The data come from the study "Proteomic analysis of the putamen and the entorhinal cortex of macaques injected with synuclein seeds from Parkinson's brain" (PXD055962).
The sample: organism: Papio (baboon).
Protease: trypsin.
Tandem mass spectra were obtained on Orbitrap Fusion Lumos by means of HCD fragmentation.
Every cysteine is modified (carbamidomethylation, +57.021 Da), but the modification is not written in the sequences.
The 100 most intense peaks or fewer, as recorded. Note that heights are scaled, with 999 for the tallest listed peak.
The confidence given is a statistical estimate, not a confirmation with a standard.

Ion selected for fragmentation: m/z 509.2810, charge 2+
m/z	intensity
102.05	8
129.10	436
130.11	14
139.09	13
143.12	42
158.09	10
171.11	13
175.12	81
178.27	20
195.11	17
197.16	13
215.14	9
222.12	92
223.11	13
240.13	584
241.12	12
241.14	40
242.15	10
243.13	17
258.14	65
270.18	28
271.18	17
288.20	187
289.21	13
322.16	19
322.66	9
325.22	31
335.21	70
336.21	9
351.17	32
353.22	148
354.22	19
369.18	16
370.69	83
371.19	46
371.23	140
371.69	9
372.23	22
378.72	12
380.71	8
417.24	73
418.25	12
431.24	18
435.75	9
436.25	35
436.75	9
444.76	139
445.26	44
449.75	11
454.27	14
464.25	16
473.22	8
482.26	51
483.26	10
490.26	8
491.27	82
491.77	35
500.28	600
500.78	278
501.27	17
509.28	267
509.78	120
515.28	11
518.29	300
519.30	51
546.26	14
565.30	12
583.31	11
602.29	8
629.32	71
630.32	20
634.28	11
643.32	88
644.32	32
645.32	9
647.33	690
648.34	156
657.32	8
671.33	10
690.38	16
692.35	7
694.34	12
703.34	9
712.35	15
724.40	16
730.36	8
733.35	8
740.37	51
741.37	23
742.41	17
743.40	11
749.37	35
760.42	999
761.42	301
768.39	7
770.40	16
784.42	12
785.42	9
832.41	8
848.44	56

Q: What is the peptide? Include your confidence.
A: EKIETELR - 99%

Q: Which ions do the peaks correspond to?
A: a1 (102.05), y1-NH3 (158.09), y1 (175.12), int IE-CO (215.14), b2-H2O (240.13), b2-NH3 (241.12), b2-H2O M+1 (241.14), int IE (243.13), b2 (258.14), y2-NH3 (271.18), y2 (288.20), y2 M+1 (289.21), b3-H2O (353.22), b3-H2O M+1 (354.22), b3 (371.23), b3 M+1 (372.23), y6++ (380.71), y3 (417.24), y3 M+1 (418.25), y7-H2O++ (435.75), y7-NH3++ (436.25), y7-NH3++ M+1 (436.75), y7++ (444.76), y7++ M+1 (445.26), int IETE (473.22), b4-H2O (482.26), b4-H2O M+1 (483.26), y4-NH3 (501.27), prec++ (509.28), prec++ M+1 (509.78), y4 (518.29), y4 M+1 (519.30), b5-H2O (583.31), y5-H2O (629.32), y5-H2O M+1 (630.32), y5 (647.33), y5 M+1 (648.34), b6-H2O (712.35), b6 (730.36), y6-H2O (742.41), y6-NH3 (743.40), y6 (760.42), y6 M+1 (761.42)